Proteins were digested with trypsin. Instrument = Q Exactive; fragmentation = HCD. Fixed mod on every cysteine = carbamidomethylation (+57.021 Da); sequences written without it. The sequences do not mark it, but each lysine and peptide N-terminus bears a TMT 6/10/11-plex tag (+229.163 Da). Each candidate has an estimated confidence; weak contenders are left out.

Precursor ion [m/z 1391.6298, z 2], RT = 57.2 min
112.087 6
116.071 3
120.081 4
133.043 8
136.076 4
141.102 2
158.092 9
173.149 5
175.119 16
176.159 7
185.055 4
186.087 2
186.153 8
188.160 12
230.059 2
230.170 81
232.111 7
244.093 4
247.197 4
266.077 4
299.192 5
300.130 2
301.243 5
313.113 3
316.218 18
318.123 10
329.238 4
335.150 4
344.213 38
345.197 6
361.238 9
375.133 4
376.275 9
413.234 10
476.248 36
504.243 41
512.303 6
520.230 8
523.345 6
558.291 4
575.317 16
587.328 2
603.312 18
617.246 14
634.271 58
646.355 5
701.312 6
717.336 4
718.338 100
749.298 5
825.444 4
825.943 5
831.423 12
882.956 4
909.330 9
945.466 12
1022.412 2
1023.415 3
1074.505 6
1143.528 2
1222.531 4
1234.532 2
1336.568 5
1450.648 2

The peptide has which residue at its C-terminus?
The residue is arginine (R).

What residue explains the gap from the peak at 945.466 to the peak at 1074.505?
They sit 129.039 apart, and that matches glutamate (E) (residue mass 129.043).

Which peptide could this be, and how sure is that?
NCVDINECVLNSLLCDNGQCR
Match confidence: 99%
Alternative assignments: nothing close

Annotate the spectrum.
b4 = 718.338 | tag ion = 230.170 | y5 = 634.271 | b2 = 504.243 | b1 = 344.213 | a2 = 476.248 | a1 = 316.218 | b3 = 603.312 | a3 = 575.317 | y1 = 175.119 | y5-NH3 = 617.246 | b5 = 831.423 | b6 = 945.466 | y2-NH3 = 318.123 | y1-NH3 = 158.092 | y7 = 909.330 | C(cam) immonium = 133.043 | y4 = 520.230 | R-NH3 immonium = 112.087 | b4-NH3 = 701.312 | b7 = 1074.505 | y6 = 749.298 | y11 = 1336.568 | internal CVD = 375.133 | y2 = 335.150 | y10 = 1222.531 | internal NE = 244.093 | b8 = 1234.532 | internal NGQ = 300.130 | internal GQ = 186.087 | y8 = 1022.412

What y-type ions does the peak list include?
y1, y2, y4, y5, y6, y7, y8, y10 and y11.